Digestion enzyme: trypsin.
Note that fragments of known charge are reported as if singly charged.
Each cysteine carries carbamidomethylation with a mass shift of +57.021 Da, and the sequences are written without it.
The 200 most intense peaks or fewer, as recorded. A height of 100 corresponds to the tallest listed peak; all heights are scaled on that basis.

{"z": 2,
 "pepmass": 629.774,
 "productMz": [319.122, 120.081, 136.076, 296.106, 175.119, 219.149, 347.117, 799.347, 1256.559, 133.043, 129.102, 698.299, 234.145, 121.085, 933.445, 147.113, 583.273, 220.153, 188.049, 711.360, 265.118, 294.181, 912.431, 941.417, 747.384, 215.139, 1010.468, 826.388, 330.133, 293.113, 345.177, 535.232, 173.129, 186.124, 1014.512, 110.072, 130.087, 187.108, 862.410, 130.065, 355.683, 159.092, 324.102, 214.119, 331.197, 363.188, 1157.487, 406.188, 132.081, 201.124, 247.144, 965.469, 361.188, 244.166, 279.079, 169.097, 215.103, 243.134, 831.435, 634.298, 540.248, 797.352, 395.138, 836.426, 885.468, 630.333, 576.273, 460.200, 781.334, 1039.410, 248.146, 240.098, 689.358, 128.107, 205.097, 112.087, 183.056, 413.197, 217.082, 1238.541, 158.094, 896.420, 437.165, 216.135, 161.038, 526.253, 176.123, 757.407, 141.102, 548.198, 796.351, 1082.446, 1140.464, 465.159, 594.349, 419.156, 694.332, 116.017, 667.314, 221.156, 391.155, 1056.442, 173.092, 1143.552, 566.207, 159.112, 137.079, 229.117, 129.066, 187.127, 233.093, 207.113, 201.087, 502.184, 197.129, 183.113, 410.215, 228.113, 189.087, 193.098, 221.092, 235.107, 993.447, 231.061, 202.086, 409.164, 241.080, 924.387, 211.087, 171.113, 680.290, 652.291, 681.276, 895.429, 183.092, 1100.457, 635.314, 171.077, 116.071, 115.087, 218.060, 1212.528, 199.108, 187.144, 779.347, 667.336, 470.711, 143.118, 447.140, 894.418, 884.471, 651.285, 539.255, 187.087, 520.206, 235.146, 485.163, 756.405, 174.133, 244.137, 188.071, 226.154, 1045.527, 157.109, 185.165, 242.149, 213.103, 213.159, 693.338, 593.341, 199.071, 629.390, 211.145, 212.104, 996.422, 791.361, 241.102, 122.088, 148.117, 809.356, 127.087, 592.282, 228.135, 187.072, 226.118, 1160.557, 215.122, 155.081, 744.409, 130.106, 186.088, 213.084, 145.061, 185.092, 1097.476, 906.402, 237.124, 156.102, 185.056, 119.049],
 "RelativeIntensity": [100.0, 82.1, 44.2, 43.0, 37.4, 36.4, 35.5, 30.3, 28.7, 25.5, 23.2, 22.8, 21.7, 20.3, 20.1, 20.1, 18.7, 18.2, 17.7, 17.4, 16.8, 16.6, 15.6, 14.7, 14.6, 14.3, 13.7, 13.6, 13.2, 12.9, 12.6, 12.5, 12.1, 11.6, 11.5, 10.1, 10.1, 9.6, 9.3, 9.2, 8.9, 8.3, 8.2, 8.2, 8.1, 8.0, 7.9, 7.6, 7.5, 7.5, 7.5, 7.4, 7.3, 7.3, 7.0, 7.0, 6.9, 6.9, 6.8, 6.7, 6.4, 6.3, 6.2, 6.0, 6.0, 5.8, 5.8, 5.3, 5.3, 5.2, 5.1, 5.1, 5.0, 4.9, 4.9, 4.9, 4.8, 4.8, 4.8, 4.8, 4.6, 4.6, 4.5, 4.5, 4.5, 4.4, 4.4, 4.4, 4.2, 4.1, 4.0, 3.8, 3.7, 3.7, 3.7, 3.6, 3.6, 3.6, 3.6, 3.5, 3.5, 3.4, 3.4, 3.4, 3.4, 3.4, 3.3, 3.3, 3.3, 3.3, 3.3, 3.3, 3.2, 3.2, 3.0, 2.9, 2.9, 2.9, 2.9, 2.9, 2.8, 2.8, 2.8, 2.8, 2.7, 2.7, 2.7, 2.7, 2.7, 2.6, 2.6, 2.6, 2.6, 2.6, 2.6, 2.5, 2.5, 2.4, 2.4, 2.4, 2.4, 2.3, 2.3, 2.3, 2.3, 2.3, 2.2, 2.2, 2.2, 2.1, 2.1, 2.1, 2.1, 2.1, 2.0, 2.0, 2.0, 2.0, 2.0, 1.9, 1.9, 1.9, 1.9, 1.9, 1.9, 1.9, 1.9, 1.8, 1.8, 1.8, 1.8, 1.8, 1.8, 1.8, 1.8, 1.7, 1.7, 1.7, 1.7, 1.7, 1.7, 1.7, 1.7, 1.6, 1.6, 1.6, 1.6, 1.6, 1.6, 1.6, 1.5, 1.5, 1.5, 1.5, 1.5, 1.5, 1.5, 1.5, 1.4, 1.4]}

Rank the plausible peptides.
- CWITN(deam)GYESK: 99%

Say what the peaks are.
319.122 a(2) | 136.076 immonium Y | 347.117 b(2) | 799.347 y(7) | 133.043 a(1) | 129.102 y(1)-H2O | 698.299 y(6) | 234.145 y(2) | 147.113 y(1) | 583.273 y(5) | 912.431 y(8) | 345.177 y(3)-H2O | 130.087 y(1)-NH3 | 159.092 immonium W | 363.188 y(3) | 460.200 b(3) | 781.334 y(7)-H2O | 437.165 internal-TN(deam)GY | 216.135 y(2)-H2O | 526.253 y(4) | 465.159 internal-N(deam)GYE | 137.079 immonium Y iso1 | 680.290 y(6)-H2O | 681.276 y(6)-NH3 | 894.418 y(8)-H2O | 235.146 y(2) iso1 | 148.117 y(1) iso1 | 130.106 y(1)-H2O iso1

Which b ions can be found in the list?
b2 and b3.

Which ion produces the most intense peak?
That's a(2) at m/z 319.122, in other words the first 2 residues (CW), charge 1+, minus CO.

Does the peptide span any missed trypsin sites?
None.